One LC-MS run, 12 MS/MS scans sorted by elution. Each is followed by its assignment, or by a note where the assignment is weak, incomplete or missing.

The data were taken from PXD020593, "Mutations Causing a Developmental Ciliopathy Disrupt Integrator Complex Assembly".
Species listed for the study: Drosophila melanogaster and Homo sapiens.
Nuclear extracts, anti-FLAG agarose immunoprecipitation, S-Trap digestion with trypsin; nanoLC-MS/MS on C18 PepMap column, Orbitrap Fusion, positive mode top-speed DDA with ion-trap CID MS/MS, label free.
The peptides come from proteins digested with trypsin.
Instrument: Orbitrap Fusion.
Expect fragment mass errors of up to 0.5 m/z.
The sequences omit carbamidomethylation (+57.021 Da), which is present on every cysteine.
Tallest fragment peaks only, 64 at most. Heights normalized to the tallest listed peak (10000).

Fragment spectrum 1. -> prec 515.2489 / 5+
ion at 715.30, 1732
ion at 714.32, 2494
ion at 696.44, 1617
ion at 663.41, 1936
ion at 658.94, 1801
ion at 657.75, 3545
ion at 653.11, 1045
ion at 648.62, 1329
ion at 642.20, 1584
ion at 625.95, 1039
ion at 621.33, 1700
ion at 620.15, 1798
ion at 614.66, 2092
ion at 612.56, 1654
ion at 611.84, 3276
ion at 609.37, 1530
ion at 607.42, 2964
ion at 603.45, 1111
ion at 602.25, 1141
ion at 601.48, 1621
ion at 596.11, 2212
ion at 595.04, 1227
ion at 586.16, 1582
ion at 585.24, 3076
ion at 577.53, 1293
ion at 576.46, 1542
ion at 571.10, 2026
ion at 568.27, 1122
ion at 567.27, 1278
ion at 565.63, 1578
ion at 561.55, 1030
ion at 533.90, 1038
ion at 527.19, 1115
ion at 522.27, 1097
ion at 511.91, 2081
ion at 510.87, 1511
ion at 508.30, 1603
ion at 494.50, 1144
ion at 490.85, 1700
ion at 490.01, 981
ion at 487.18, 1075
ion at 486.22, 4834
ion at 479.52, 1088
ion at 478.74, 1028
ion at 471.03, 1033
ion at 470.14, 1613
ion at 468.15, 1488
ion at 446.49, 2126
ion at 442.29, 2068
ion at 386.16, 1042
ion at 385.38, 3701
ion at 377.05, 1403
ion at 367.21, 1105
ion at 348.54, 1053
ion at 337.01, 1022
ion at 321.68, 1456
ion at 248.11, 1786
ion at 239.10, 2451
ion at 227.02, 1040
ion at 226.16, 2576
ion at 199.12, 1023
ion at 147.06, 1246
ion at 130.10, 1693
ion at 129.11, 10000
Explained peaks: y1-H2O (129.11), y1 (147.06), b2 (226.16), y2 (248.11), y3-H2O (367.21), y3 or b7(2+) (385.38), b4 (470.14), y4 (486.22), y4 isotope (487.18), b10(2+) (522.27), y5-H2O (567.27), y5 (585.24), y5 isotope (586.16), y11(2+) (657.75), y6 (714.32)
Proposed sequence: KPEDKGN(deam)GESSKPKDEMEVTHTK
Confidence: 0.85
Other candidates: none
Calculated mass: 2571.2123 Da

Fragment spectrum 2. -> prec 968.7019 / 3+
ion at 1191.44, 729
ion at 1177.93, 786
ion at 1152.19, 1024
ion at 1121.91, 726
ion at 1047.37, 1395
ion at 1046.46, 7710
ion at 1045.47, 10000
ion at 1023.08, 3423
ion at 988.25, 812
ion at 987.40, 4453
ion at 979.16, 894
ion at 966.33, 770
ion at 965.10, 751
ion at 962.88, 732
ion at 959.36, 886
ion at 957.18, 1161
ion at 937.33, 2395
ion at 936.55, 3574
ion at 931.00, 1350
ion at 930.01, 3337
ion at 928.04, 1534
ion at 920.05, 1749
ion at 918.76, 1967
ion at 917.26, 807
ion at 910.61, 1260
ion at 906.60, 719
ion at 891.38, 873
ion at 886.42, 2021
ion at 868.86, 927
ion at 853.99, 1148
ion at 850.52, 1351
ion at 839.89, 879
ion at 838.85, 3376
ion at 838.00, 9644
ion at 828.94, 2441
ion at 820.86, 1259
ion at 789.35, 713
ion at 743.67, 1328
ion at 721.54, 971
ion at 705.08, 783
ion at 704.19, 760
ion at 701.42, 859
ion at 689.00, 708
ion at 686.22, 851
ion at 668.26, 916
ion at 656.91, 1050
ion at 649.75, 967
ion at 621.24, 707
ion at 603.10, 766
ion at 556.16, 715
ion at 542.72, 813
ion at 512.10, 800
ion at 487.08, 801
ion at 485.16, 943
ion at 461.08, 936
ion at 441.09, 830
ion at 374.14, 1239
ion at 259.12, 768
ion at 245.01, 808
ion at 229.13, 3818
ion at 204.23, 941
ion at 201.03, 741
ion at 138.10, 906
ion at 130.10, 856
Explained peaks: y1-NH3 (130.10), y2(2+) (138.10), a2 (201.03), b2 (229.13), y4 (461.08), b4 (487.08), y11(2+) (656.91), y15(2+) (828.94), y16(2+) (886.42), y17-H2O(2+) (928.04), b17(2+) (930.01), y17(2+) (936.55), precursor-H2O(3+) (962.88), y18(2+) (987.40), y19(2+) (1023.08), y21(2+) (1152.19)
Proposed sequence: LDEEDEEATTN(deam)GDGDHEPEDEDDAQK
Confidence: 0.85
Other candidates: none
Calculated mass: 2903.0861 Da

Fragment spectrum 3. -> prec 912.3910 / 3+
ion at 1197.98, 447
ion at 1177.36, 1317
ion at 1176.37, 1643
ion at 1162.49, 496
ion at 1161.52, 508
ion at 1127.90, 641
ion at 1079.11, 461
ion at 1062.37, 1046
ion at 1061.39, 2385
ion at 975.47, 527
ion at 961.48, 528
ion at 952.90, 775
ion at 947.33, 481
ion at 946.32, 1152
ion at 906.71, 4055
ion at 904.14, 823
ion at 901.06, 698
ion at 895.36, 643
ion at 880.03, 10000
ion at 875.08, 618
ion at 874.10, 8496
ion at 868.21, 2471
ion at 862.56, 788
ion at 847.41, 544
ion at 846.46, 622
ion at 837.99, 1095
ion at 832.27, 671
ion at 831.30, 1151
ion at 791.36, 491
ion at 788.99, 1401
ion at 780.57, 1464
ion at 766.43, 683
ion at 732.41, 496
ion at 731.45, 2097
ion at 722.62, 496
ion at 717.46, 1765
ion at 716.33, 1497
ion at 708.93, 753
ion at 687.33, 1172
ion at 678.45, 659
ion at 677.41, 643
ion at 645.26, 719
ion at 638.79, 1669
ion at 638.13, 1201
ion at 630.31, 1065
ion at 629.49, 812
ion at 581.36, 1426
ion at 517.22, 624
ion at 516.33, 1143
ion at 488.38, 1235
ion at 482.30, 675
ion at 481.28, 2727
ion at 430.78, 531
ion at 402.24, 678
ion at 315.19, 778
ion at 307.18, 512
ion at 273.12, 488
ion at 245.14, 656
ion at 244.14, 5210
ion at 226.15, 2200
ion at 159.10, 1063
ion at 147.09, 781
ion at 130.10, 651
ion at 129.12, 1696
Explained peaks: y1-H2O (129.12), y1 (147.09), imm(W) (159.10), b2 (226.15), y2 (244.14), b3-H2O (307.18), y3 (315.19), y4 (402.24), b8-H3PO4(2+) (430.78), b4 (481.28), b4 isotope (482.30), b9-H3PO4(2+) (488.38), y5 (516.33), b11-H3PO4(2+) (581.36), b11(2+) (630.31), b12-H3PO4(2+) (638.79), y6 (645.26), b6 (677.41), b12-H2O(2+) (678.45), b12(2+) (687.33), y7 (716.33), b13-H3PO4(2+) (731.45), b13(2+) (780.57), b14-H3PO4(2+) (788.99), b7 (791.36), y8 (831.30), y8 isotope (832.27), b14(2+) (837.99), b15-H3PO4(2+) (846.46), precursor-H3PO4(3+) (880.03), b15(2+) (895.36), b16-H3PO4(2+) (904.14), precursor-H2O(3+) (906.71), y9 (946.32), y9 isotope (947.33), b16(2+) (952.90), b17-H3PO4(2+) (961.48), b9-H3PO4 (975.47), y10 (1061.39), y10 isotope (1062.37), y20(2+) (1127.90), b11-H3PO4 (1161.52), y11 (1176.37), y11 isotope (1177.36)
Proposed sequence: KPVRPVNS(ph)DGENWDDDDAENSAPK
Confidence: 0.98
Other candidates: none
Calculated mass: 2734.1508 Da

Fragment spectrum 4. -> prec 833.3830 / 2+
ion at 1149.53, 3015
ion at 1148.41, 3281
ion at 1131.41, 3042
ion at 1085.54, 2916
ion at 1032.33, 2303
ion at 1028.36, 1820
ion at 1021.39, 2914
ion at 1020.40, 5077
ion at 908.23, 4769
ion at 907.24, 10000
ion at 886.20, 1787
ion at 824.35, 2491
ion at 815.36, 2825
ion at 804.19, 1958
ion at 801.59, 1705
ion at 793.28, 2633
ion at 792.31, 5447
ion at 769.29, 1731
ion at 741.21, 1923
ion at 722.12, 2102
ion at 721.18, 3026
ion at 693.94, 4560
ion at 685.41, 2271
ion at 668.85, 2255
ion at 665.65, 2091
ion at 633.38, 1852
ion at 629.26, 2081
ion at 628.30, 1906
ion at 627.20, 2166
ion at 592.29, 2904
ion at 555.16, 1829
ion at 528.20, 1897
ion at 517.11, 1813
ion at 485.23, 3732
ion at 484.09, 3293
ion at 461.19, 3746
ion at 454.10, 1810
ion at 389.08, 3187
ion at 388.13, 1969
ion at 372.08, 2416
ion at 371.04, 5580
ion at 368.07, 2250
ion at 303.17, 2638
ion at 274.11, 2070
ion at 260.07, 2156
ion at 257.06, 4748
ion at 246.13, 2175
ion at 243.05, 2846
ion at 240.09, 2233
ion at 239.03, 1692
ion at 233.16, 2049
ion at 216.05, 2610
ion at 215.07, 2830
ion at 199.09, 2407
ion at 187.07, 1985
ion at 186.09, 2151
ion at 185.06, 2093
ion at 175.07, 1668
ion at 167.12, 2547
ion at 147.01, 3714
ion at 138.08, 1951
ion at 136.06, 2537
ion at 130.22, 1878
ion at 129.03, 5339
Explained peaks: y1-H2O (129.03), y1 (147.01), y2-NH3 or b2-H2O (243.05), y2 (260.07), b3-H2O (371.04), b3 (389.08), y9(2+) (454.10), y5 (461.19), b4 (517.11), y6 (592.29), b5-H2O (627.20), y7 (721.18), b6-NH3 (741.21), y8 (792.31), y8 isotope (793.28), y9 (907.24), y9 isotope (908.23), y10 (1020.40), y10 isotope (1021.39), y11-NH3 (1131.41), y11 (1148.41), y11 isotope (1149.53)
Proposed sequence: EMQQQIDAEMGGSIK picked at isotope +1
Confidence: 0.98
Other candidates: none
Calculated mass: 1663.7546 Da

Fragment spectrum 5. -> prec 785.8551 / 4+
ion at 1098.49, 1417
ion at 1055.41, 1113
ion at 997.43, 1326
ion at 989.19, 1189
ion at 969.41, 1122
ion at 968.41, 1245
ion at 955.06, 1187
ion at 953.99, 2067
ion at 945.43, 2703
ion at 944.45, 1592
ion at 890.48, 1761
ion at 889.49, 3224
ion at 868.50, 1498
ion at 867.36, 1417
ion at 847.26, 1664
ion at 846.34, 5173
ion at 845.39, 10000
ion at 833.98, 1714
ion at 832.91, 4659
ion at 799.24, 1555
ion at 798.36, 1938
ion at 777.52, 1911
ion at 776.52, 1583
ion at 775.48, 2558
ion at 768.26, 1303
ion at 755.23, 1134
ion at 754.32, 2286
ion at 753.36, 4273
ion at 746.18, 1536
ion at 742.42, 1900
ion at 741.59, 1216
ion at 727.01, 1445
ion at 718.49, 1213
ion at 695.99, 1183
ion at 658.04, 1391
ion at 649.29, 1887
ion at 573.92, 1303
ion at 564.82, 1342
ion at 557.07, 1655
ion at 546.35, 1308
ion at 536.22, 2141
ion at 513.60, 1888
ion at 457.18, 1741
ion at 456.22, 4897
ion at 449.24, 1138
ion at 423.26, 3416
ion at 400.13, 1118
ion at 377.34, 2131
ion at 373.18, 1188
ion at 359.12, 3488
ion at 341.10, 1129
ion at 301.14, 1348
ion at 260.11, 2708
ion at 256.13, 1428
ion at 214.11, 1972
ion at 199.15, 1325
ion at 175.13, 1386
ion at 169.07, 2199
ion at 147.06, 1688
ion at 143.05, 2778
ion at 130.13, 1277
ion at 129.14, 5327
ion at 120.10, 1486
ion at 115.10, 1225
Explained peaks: a2 (115.10), imm(F) (120.10), b2 (143.05), y1 (175.13), b3 (214.11), b4 (301.14), y7(2+) (423.26), y3 (449.24), y4 (536.22), y9(2+) (546.35), y5 (649.29), y13(2+) or y20(3+) (775.48), y22(3+) or y14(2+) (832.91), y7 (845.39), y7 isotope (846.34), y15(2+) (889.49), y8 (944.45), y16(2+) (953.99), y17(2+) (997.43), b22(2+) or y19(2+) (1098.49)
Proposed sequence: AAASGGDNTAENSSELDDNNDFVPVLSHHR picked at isotope +1
Confidence: 0.98
Other candidates: none
Calculated mass: 3138.3875 Da

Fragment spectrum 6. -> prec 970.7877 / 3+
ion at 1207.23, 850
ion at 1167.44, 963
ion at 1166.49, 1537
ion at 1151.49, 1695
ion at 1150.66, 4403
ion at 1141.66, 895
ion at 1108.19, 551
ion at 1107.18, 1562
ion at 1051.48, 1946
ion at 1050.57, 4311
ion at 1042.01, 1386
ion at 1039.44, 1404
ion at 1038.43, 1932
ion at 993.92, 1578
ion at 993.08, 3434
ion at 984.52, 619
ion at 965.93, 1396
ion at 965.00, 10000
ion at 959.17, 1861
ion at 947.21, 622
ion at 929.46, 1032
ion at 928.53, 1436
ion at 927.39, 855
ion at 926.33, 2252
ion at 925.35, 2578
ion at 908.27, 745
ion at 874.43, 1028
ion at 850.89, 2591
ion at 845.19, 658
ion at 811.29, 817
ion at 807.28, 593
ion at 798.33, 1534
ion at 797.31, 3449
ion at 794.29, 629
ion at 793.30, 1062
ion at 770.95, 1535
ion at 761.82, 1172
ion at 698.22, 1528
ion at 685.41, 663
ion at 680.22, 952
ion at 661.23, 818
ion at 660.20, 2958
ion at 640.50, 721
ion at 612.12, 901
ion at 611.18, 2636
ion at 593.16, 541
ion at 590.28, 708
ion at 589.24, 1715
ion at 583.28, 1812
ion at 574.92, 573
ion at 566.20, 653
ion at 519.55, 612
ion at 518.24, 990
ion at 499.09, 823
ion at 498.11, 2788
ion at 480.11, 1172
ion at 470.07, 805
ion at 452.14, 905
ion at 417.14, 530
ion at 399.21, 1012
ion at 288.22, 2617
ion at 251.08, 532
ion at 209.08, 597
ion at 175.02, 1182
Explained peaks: y1 (175.02), y3(2+) (209.08), y2 (288.22), y7(2+) or y3-H2O (399.21), y3 (417.14), a4 (470.07), b4-H2O (480.11), b4 (498.11), b4 isotope (499.09), y4 (518.24), y5 (589.24), y5 isotope (590.28), b5-H2O (593.16), b5 (611.18), b5 isotope (612.12), y11(2+) (640.50), y6 (660.20), y6 isotope (661.23), b6-H2O (680.22), b6 (698.22), y13(2+) (770.95), b7-H2O (793.30), b7-H2O isotope (794.29), y7 (797.31), y7 isotope (798.33), b15-H2O(2+) (807.28), b7 (811.29), y23(3+) (850.89), y24(3+) (874.43), y8 (925.35), y18(2+) (993.08), y9 (1038.43), y9 isotope (1039.44), y19(2+) (1050.57), y20(2+) (1107.18), y21(2+) (1150.66), y10 (1166.49), y10 isotope (1167.44), y22(2+) (1207.23)
Proposed sequence: ECAHLSLN(deam)GASNDCTLQLQHAATELR
Confidence: 0.95
Other candidates: none
Calculated mass: 2909.3396 Da

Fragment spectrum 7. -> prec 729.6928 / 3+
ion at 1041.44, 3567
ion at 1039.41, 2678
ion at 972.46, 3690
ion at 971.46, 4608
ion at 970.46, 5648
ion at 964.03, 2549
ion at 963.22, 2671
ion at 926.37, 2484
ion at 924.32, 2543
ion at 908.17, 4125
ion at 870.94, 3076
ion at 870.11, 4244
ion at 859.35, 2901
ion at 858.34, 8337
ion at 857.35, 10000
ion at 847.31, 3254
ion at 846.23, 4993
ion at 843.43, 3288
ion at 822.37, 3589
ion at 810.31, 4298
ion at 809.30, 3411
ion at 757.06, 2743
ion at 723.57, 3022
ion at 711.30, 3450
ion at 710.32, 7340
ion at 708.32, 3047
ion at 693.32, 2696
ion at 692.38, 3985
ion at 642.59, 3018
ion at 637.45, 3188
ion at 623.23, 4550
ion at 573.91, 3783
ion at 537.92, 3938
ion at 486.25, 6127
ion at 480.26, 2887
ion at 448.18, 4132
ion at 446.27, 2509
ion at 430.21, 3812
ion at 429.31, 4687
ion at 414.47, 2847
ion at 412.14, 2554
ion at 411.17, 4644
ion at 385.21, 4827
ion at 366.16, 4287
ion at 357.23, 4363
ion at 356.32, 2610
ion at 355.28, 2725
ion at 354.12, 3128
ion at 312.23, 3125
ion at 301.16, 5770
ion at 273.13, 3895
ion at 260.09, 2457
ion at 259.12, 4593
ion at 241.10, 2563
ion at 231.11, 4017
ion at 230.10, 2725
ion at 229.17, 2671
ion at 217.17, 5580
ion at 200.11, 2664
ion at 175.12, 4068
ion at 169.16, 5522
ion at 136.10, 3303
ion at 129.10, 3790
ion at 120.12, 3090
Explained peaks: imm(F) (120.12), imm(Y) (136.10), y1 (175.12), a2 or b4(2+) (273.13), b2 (301.16), y3 (385.21), b3 (448.18), b8(2+) (480.26), y4 (486.25), b9(2+) (537.92), y5 (623.23), y6 (710.32), y6 isotope (711.30), precursor-H2O(3+) (723.57), b7 (846.23), b7 isotope (847.31), y7 (857.35), y16(2+) (870.11), y8 (970.46), y9 (1041.44)
Proposed sequence: HYM(ox)PATEIDAAIFSHTPIR picked at isotope +1
Confidence: 0.99
Other candidates: none
Calculated mass: 2185.0626 Da

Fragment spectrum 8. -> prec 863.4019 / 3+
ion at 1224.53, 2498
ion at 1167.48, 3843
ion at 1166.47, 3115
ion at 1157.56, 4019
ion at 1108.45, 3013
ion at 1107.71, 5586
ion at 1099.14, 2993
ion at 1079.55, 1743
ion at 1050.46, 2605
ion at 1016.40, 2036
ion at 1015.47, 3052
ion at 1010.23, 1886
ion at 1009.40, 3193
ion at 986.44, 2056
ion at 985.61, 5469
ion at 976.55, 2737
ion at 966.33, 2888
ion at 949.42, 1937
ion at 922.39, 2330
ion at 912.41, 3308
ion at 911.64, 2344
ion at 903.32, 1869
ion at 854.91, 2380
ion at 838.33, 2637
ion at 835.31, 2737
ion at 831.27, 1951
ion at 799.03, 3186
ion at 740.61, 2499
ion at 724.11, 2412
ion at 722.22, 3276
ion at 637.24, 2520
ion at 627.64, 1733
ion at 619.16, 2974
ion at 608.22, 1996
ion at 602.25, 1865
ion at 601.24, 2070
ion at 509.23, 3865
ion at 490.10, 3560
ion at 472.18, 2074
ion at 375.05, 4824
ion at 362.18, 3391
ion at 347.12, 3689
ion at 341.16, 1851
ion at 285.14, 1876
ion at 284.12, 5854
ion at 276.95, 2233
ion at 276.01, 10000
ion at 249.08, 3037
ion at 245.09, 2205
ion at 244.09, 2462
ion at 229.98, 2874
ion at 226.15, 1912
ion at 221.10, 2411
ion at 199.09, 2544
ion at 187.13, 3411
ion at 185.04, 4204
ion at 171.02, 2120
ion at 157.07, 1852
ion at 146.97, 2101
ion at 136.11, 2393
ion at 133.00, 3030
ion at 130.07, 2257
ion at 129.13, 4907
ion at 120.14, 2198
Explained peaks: imm(F) (120.14), y1-H2O (129.13), a1 (133.00), y1 (146.97), b2 (276.01), a3 (347.12), y4 (362.18), b3 (375.05), b4-H2O (472.18), b4 (490.10), y5 (509.23), y6 (608.22), b5 (619.16), y7 (722.22), y8 (835.31), y17(2+) (854.91), y18(2+) (912.41), y9 (922.39), y19-H2O(2+) (976.55), y19(2+) (985.61), y10 (1009.40), y10 isotope (1010.23), y20(2+) (1050.46), y21(2+) (1107.71), b9 (1108.45), y22(2+) (1157.56), y12 (1167.48), y13 (1224.53)
Proposed sequence: CDVDEFNLDKQGGTSSLNVFGSAK
Confidence: 0.99
Other candidates: none
Calculated mass: 2587.1860 Da

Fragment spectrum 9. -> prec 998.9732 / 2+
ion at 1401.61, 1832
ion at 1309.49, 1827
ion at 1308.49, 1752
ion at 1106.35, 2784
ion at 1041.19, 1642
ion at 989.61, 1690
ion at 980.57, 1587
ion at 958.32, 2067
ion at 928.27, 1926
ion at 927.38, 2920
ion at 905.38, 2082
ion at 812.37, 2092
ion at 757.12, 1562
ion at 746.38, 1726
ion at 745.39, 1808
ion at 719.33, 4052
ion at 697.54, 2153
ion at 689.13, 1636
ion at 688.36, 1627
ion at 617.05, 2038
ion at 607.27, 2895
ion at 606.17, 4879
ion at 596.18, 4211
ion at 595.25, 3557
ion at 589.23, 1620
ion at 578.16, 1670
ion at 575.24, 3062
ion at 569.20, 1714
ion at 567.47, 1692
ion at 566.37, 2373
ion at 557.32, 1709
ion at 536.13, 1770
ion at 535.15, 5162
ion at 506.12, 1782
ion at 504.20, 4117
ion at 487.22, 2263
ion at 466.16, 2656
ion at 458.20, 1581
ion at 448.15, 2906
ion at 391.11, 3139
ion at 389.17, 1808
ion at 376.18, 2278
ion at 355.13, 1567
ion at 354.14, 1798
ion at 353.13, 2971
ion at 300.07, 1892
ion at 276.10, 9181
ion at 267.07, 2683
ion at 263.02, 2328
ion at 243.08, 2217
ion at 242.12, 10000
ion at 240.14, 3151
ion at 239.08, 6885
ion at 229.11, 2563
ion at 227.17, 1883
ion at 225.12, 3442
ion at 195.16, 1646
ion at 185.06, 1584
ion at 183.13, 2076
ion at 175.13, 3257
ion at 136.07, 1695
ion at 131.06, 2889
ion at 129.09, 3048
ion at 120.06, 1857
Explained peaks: imm(F) (120.06), y1 (175.13), b2-NH3 (225.12), b2 (242.12), y2 (276.10), b3 (389.17), y3 (391.11), y4 (448.15), b4-NH3 (487.22), b4 (504.20), y5 (535.15), y5 isotope (536.13), a5 or y6-NH3 (589.23), y6 (606.17), b6 (688.36), y7 (719.33), y8 (905.38), precursor-H2O(2+) (989.61), y10 (1106.35), y12 (1308.49)
Proposed sequence: IQFDLASDSNWLASGDTR picked at isotope +1
Confidence: 0.99
Other candidates: none
Calculated mass: 1994.9334 Da

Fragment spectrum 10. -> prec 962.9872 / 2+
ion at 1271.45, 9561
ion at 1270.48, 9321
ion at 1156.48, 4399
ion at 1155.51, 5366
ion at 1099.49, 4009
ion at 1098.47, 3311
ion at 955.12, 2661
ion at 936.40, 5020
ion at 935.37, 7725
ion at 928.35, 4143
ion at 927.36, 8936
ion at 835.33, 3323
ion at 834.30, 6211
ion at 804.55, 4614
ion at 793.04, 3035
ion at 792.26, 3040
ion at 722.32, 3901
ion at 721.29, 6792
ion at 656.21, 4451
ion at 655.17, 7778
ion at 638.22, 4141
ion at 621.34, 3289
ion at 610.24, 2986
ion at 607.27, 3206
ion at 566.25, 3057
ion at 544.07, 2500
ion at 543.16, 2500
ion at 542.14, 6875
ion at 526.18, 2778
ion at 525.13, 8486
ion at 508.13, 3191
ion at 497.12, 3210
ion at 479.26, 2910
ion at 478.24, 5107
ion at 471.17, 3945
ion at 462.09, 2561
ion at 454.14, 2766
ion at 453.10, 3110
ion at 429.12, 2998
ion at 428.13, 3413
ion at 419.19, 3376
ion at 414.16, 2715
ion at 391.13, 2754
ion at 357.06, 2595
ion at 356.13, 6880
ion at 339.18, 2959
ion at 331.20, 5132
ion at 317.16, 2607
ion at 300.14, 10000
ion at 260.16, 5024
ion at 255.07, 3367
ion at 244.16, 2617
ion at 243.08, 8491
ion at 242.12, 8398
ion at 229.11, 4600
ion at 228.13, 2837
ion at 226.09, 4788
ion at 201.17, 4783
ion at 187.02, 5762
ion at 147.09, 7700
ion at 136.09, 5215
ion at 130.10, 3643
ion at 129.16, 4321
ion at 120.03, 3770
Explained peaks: imm(F) (120.03), imm(Y) (136.09), y1 (147.09), b2 (187.02), y2-H2O (242.12), y2 (260.16), b3 (300.14), y3 (331.20), b4 (428.13), y4 (478.24), b5-NH3 (525.13), b5-NH3 isotope (526.18), b5 (542.14), b5 isotope (543.16), y5 (607.27), b6-NH3 (638.22), b6 (655.17), y6 (721.29), y6 isotope (722.32), y7 (834.30), y7 isotope (835.33), y8 (935.37), y8 isotope (936.40), y9 (1098.47), y10 (1155.51), y10 isotope (1156.48), y11 (1270.48)
Proposed sequence: DAIQNLN(deam)GYTLNEFAIK
Confidence: 0.70
Other candidates: DAIQN(deam)LNGYTLNEFAIK, 0.15; DAIQNLNGYTLN(deam)EFAIK, 0.10; DAIQ(deam)NLNGYTLNEFAIK, 0.05
Positional isomers that this scan does not fully resolve.

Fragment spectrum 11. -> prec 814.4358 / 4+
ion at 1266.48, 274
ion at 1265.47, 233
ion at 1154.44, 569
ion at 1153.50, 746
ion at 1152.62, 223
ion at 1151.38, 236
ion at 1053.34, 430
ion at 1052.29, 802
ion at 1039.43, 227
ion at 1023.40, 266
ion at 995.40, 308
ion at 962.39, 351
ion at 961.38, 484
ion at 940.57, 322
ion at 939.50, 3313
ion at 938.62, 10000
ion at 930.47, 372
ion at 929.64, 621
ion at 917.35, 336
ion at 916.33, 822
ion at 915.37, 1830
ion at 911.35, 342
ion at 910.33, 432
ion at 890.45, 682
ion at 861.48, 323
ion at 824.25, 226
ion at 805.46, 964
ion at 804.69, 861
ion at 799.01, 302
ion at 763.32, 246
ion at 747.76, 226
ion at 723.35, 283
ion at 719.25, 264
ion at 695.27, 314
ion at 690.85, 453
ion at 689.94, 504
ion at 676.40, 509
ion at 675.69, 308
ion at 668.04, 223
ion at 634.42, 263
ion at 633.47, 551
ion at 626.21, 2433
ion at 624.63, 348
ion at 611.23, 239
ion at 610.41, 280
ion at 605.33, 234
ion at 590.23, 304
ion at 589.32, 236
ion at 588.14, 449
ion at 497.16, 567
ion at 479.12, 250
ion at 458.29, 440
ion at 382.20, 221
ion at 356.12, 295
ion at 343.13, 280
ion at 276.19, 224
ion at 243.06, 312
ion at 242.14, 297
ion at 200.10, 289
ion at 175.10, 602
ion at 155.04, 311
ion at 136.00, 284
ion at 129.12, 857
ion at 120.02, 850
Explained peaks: imm(F) (120.02), y1 (175.10), b2 (276.19), y5 (590.23), b5 (605.33), y17(3+) (626.21), b6 (676.40), y6 (719.25), b7 (763.32), y14(2+) (804.69), y15(2+) (861.48), b8 (910.33), y8 (915.37), y8 isotope (916.33), y17(2+) (938.62), b9 (1023.40), y19(2+) or y9 (1052.29), b10 (1151.38), y10 (1153.50), y10 isotope (1154.44), b11 (1265.47), y11 (1266.48)
Proposed sequence: FKESLASFLQNIPGINDLITHPVENSTLR picked at isotope +1
Confidence: 0.95
Other candidates: none
Calculated mass: 3252.7143 Da

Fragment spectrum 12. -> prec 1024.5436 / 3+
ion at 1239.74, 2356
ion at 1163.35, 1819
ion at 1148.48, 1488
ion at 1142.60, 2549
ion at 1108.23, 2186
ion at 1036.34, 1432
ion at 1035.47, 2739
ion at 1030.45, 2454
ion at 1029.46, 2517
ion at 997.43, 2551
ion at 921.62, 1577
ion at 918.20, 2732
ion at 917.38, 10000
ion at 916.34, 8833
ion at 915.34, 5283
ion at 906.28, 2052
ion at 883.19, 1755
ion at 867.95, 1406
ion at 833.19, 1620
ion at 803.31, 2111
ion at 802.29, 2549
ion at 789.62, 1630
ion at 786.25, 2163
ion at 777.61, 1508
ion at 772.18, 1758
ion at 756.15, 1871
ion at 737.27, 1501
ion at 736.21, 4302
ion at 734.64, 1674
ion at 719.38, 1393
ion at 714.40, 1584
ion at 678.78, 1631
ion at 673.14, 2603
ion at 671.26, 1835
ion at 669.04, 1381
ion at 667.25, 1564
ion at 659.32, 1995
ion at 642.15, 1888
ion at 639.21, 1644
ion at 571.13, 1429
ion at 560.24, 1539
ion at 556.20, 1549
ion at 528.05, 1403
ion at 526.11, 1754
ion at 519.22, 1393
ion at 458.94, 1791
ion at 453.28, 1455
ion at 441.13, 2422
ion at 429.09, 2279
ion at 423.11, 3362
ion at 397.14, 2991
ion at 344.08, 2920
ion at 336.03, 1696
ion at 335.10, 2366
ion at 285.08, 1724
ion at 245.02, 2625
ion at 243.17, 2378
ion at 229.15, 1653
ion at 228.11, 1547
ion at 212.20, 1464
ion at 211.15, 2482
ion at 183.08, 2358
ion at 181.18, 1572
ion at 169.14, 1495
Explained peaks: b2 (243.17), y3 (335.10), b4 (453.28), y5-H2O (560.24), b5 (639.21), y7 (736.21), y7 isotope (737.27), b6 (802.29), y9 (906.28), b7 (915.34), y18(2+) (917.38), y10 (1035.47), y10 isotope (1036.34), y12 (1163.35)
Proposed sequence: IEPLWYLPIIPM(ox)VLVN(deam)GAEGIGTGWSTK
Confidence: 0.85
Other candidates: none
Calculated mass: 3070.6089 Da